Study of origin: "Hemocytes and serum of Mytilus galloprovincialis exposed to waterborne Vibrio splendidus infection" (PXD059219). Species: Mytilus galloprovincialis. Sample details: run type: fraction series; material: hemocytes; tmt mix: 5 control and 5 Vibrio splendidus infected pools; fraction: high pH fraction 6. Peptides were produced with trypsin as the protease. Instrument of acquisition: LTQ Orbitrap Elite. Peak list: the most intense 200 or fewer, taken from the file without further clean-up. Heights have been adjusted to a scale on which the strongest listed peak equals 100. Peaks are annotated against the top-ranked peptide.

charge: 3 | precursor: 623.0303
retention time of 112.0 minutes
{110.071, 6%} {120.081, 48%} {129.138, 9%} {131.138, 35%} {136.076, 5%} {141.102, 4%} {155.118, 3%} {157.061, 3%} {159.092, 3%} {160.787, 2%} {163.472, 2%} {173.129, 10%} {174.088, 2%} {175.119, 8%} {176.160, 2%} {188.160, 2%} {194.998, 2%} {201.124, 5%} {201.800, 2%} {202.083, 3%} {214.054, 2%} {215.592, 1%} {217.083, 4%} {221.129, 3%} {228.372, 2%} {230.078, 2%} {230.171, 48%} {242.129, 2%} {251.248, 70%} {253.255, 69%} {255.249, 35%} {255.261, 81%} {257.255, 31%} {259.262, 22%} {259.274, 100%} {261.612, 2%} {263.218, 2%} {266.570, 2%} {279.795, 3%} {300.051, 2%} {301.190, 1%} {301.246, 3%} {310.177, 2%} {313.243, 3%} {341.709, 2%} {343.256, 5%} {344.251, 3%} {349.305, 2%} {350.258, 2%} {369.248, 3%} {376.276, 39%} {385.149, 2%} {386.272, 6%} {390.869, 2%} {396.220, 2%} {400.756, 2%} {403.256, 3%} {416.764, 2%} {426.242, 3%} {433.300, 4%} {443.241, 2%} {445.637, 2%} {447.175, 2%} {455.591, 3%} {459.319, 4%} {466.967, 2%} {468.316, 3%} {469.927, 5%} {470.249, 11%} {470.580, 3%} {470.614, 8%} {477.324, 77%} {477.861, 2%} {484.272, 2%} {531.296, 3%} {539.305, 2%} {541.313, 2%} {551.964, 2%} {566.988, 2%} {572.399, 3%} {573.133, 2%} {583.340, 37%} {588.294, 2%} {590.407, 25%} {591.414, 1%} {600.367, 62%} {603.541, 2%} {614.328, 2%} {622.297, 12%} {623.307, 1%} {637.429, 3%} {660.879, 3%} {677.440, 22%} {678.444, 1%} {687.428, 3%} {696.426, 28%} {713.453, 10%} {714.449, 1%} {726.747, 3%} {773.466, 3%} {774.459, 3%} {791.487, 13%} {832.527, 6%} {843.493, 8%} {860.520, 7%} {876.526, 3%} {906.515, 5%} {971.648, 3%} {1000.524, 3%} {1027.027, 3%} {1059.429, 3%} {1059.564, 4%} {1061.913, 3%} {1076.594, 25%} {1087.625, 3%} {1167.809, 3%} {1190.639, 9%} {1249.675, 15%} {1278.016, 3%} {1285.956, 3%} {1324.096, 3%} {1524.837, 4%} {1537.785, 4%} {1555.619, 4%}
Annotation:
* 376.276 = y1 +K[+229.1629]
* 477.324 = y2 +T
* 590.407 = y3 +L
* 677.440 = y4 +S
* 791.487 = y5 +N
* 906.515 = y6 +D
* 386.272 = b1 +[+229.1629]-R
* 600.367 = b3 +VD
* 713.453 = b4 +I
* 860.520 = b5 +F
* 1076.594 = b7 +TD
* 1190.639 = b8 +N
* 459.319 = y2-H2O
* 572.399 = y3-H2O
* 773.466 = y5-H2O
* 774.459 = y5-NH3
* 468.316 = b2-NH3
* 583.340 = b3-NH3
* 696.426 = b4-NH3
* 843.493 = b5-NH3
* 1059.564 = b7-NH3
* 832.527 = a5
* 120.081 = imm. F
* 230.171 = whole tag
* 129.138 = tag reporter
* 131.138 = tag reporter
* 591.414 = y3 isotope
* 678.444 = y4 isotope
Assignment: [+229.1629]-RVDIFTDNSLTK[+229.1629]
How sure: very high, 99%
PTMs: a TMT 6/10/11-plex tag on the N-terminus and a TMT 6/10/11-plex tag on K12; Theoretical neutral mass: 1866.0617 Da; Mass error: +4.0 ppm; Explained intensity: 44%; Bond coverage: 10 of 11; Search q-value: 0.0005; Source protein: Isoleucine--tRNA ligase, cytoplasmic (MGAL_10B019699, A0A8B6DZ60); Neutral mass: 1866.069 Da